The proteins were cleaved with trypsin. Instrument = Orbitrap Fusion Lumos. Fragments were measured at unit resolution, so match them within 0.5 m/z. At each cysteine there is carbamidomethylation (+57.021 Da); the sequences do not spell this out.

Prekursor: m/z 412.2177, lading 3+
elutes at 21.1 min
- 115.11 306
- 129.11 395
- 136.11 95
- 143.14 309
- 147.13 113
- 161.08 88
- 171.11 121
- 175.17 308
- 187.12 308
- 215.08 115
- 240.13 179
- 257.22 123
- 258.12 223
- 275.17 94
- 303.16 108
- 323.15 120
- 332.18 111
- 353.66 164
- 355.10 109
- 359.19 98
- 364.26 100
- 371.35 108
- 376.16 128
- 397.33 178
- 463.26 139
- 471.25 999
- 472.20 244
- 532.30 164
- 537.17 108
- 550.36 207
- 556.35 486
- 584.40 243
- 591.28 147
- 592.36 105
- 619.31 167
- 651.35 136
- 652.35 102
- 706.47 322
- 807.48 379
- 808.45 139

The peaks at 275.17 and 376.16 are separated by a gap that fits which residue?
Observed 100.99, residue mass 101.05, matched to threonine (T).

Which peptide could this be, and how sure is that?
- RAADGITSSTQK (very likely)

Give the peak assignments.
471.25 [b(5)], 129.11 [a(1) or y(1)-H2O], 472.20 [b(5) isotope], 584.40 [b(6)], 258.12 [y(2)-NH3], 550.36 [y(5)], 532.30 [y(5)-H2O], 463.26 [y(4)], 651.35 [y(6)], 376.16 [y(3)], 257.22 [y(2)-H2O], 147.13 [y(1)], 359.19 [y(3)-NH3], 275.17 [y(2)]

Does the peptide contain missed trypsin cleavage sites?
1 left uncut: after R1.

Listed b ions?
b5 and b6.

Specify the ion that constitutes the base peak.
That's b(5) at m/z 471.25, in other words the first 5 residues (RAADG), charge 1+.

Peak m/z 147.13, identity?
mz=147.13; ion=y(1); description=the last residue (K), charge 1+